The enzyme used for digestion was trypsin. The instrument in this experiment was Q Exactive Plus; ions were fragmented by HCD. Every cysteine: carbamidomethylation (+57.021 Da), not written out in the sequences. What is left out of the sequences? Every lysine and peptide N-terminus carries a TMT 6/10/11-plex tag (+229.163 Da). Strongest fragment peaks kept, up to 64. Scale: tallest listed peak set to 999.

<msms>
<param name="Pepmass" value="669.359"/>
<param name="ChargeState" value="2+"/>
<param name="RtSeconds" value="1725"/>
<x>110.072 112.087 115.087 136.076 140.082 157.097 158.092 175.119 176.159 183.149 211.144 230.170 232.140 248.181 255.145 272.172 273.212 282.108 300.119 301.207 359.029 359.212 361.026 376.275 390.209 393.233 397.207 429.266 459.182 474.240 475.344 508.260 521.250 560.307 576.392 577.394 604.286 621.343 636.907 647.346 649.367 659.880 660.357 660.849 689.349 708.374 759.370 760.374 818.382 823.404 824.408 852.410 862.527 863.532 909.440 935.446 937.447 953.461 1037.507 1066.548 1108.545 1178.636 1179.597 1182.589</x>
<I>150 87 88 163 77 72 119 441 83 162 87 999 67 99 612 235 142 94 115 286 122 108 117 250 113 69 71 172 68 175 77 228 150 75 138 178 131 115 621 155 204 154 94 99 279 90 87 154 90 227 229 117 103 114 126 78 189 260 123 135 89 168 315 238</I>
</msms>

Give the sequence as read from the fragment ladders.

The 2+ precursor at m/z 669.359 corresponds to a neutral mass of 1336.703 Da.

y-ion series, C-terminus onward, starting at 19.018 (water plus a proton):
y1 175.119: +156.101 = R
y2 272.172: +97.053 = P
y? 649.367: +377.195 = residues not identified by this step
y? 1037.507: +388.140 = residues not identified by this step
Going from the last y ion to the whole peptide (MH+): 300.20 = A with the terminal +229.16

From a start of one proton (1.007), the b ions read from the N-terminal end:
b1 301.207: +300.200 = A with the terminal +229.16
b2 429.266: +128.059 = Q
b3 560.307: +131.041 = M
b4 689.349: +129.042 = E
b5 852.410: +163.061 = Y
b6 953.461: +101.051 = T
b7 1066.548: +113.087 = L/I
End of the b ladder to MH+ - H2O: 253.15 = a gap that could be P + R

The peptide assignment is AQMEYTLPR, for which the calculated mass is 1336.701 Da. These steps cannot tell L from I.

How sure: very strong, 99%
Ions assigned:
112.087,immonium R-NH3
136.076,immonium Y
158.092,y1-NH3
175.119,y1
230.170,tag ion
255.145,y2-NH3
272.172,y2
273.212,a1
301.207,b1
429.266,b2
560.307,b3
649.367,y5
660.357,p-H2O 2+
660.849,p-NH3 2+
689.349,b4
852.410,b5
935.446,b6-H2O
953.461,b6
1037.507,y8
1066.548,b7